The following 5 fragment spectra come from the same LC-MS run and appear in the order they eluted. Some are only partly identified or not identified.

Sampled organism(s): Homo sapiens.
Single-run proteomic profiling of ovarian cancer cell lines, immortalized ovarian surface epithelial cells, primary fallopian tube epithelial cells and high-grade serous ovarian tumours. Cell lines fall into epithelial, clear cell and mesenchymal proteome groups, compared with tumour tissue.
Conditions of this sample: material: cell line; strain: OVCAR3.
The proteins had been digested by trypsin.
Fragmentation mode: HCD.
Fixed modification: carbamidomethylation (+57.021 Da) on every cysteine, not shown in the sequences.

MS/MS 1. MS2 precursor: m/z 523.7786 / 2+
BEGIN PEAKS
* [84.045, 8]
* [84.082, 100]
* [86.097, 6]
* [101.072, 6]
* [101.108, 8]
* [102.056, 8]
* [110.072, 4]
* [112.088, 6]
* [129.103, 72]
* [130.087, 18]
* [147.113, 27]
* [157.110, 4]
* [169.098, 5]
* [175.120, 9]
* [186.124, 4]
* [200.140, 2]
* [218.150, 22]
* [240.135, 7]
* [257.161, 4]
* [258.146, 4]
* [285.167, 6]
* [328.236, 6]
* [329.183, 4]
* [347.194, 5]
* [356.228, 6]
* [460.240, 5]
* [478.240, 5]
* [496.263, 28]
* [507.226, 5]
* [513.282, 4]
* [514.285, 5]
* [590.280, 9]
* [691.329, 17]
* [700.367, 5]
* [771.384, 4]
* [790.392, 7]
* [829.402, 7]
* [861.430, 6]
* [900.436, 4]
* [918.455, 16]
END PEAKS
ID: KGAVTGGEEAK
Conf.: confident, 99%
Modified residues: none; Intensity explained: 80%; Cleavages seen: 8 of 10; Residues the ladder does not order: G6-E8
Peak identities:
* 84.045 = Imm-E-18
* 84.082 = Imm-K-17
* 101.108 = a1
* 102.056 = Imm-E
* 129.103 = y1-18
* 130.087 = y1-17
* 147.113 = y1
* 169.098 = b2-17
* 186.124 = b2
* 200.140 = y2-18
* 218.150 = y2
* 240.135 = b3-17
* 257.161 = b3
* 258.146 = int. VTG
* 328.236 = a4
* 329.183 = y3-18
* 347.194 = y3
* 356.228 = b4
* 590.280 = y6
* 691.329 = y7
* 700.367 = b8
* 790.392 = y8
* 829.402 = b9
* 861.430 = y9
* 900.436 = b10
* 918.455 = y10

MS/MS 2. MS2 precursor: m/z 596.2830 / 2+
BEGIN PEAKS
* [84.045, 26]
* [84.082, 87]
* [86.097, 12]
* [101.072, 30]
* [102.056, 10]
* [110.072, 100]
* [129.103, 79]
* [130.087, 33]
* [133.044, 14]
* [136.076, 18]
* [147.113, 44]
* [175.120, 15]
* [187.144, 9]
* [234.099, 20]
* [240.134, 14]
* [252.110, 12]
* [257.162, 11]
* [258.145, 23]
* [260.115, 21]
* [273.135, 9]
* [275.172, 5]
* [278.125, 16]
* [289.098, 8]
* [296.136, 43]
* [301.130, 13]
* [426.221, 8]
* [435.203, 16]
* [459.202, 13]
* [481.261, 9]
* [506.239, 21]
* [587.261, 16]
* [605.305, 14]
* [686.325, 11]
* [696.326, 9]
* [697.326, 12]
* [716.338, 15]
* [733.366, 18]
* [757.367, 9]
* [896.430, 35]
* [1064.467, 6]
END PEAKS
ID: GTHYQVACQK
Conf.: confident, 99%
Modified residues: only the fixed ones; Intensity explained: 82%; Cleavages seen: 7 of 9; Residues the ladder does not order: G1-H3
Peak identities:
* 84.045 = Imm-Q-17
* 84.082 = Imm-K-17
* 101.072 = Imm-Q
* 110.072 = Imm-H
* 129.103 = y1-18
* 130.087 = y1-17
* 133.044 = Imm-C(cam)
* 136.076 = Imm-Y
* 147.113 = y1
* 257.162 = y2-18
* 258.145 = y2-17
* 273.135 = int. HY-28
* 275.172 = y2
* 278.125 = b3-18
* 289.098 = int. CQ
* 296.136 = b3
* 301.130 = int. HY
* 435.203 = y3
* 459.202 = b4
* 506.239 = y4
* 587.261 = b5
* 605.305 = y5
* 686.325 = b6
* 716.338 = y6-17
* 733.366 = y6
* 757.367 = b7
* 896.430 = y7

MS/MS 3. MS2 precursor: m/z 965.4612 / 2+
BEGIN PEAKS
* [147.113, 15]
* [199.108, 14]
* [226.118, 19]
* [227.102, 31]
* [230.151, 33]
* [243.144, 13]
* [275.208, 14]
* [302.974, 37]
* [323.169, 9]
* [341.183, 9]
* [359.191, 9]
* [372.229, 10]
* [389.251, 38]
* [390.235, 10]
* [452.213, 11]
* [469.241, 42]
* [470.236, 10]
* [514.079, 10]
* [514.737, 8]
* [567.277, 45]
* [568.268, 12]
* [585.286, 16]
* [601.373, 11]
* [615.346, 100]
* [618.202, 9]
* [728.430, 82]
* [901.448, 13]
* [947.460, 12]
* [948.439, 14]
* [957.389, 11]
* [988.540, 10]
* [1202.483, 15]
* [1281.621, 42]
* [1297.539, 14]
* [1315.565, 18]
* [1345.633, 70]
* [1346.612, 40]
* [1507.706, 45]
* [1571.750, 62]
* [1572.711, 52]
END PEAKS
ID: ETKPEPM[Oxidation]EEDLPENKK
Conf.: fairly confident, 90%
Modified residues: oxidation on M7; Intensity explained: 64%; Cleavages seen: 7 of 15; Residues the ladder does not order: E1-K3, P4-E5, P6-D10, P12-E13
Peak identities:
* 147.113 = y1
* 199.108 = int. PE-28
* 227.102 = int. PE
* 230.151 = int. TK
* 243.144 = int. NK
* 275.208 = y2
* 341.183 = b3-18
* 359.191 = b3
* 372.229 = y3-17
* 389.251 = y3
* 469.241 = int. PENK
* 567.277 = b5-18
* 568.268 = b5-17
* 585.286 = b5
* 615.346 = y5
* 728.430 = y6
* 1202.483 = b10
* 1297.539 = b11-18
* 1315.565 = b11
* 1345.633 = y11
* 1571.750 = y13

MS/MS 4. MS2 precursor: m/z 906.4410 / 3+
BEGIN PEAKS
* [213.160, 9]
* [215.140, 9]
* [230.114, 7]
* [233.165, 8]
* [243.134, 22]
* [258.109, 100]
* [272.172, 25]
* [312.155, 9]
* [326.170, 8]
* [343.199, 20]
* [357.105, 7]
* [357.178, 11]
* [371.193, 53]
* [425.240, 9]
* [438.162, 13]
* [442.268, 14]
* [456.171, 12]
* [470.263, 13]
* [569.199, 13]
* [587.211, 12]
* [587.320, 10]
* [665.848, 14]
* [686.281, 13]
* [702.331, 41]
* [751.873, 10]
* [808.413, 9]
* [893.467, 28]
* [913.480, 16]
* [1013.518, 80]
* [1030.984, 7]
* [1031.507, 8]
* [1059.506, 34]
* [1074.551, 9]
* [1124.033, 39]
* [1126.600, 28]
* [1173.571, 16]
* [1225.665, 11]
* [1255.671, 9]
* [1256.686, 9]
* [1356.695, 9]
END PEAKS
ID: GAELVEGCDGILGDNFRPTQPLSDR isolated at M+1
Conf.: fairly confident, 90%
Modified residues: only the fixed ones; Intensity explained: 56%; Cleavages seen: 11 of 24; Residues the ladder does not order: G1-E3, C8-D9, G10-I11, G13-D14, N15-R17, P18-Q20, P21-R25
Peak identities:
* 213.160 = int. LV
* 215.140 = int. EL-28
* 230.114 = a3
* 243.134 = int. EL
* 258.109 = b3
* 343.199 = a4
* 371.193 = b4
* 442.268 = a5
* 470.263 = b5
* 587.320 = y5
* 665.848 = y11^2+
* 751.873 = y13^2+
* 808.413 = y14^2+
* 893.467 = y16^2+
* 913.480 = y8
* 1030.984 = y18^2+
* 1059.506 = y19^2+
* 1124.033 = y20^2+
* 1173.571 = y21^2+

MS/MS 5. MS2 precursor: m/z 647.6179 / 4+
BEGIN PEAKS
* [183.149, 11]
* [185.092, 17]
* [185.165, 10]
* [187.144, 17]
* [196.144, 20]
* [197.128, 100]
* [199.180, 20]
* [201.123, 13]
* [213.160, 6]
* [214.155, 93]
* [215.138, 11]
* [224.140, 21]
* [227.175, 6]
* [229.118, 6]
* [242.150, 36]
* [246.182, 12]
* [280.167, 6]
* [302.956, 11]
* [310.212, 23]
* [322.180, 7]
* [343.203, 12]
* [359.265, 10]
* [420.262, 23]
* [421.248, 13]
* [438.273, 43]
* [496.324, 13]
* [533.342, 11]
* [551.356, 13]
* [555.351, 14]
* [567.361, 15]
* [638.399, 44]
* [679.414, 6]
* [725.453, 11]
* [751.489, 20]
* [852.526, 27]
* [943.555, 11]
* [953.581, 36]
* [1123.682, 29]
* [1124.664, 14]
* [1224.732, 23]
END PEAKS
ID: QIPVLQTNN[Deamidated]GPSLTGLTTIAAHLVK
Conf.: leaning, 80%
Other candidates: QIPVLQTN[Deamidated]NGPSLTGLTTIAAHLVK - doubtful, 15%
The site of the modification is ambiguous.
Peak identities for the leading candidate:
* 185.092 = int. PS
* 185.165 = int. VL-28
* 187.144 = int. LT-28
* 197.128 = int. PV
* 201.123 = int. SL
* 213.160 = int. VL
* 214.155 = a2
* 215.138 = int. LT
* 224.140 = b2-18
* 242.150 = b2
* 246.182 = y2
* 310.212 = int. IPV
* 322.180 = b3-17
* 359.265 = y3
* 420.262 = b4-18
* 421.248 = b4-17
* 438.273 = b4
* 496.324 = y4
* 533.342 = b5-18
* 551.356 = b5
* 567.361 = y5
* 638.399 = y6
* 679.414 = b6
* 751.489 = y7
* 852.526 = y8
* 953.581 = y9
* 1123.682 = y11
* 1224.732 = y12